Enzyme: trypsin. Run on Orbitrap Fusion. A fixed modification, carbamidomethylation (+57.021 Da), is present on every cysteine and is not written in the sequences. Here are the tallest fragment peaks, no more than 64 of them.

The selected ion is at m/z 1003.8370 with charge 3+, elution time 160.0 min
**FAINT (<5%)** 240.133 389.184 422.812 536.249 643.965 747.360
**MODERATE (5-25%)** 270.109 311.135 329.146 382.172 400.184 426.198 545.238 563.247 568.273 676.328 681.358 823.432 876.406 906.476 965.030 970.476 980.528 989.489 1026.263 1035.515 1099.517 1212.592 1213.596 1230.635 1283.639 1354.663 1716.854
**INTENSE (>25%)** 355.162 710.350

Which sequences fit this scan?
EAQAYLAELQLPAADAAAIEM[Oxidation]IPGDFFK [99%]

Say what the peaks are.
internal PAA 240.13
internal PGD 270.11
b3-H2O 311.14
b3 329.15
internal PAAD 355.16
b4-H2O 382.17
b4 400.18
internal PAADA 426.20
b5-H2O 545.24
b5 563.25
b6 676.33
y6 710.35
b7 747.36
y7 823.43
b8 876.41
y8-CH4SO 906.48
y8 970.48
b9 989.49
y9-CH4SO 1035.52
y9 1099.52
y10 1212.59
b11-NH3 1213.60
b11 1230.64
y11 1283.64
y12 1354.66

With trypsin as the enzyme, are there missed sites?
None present.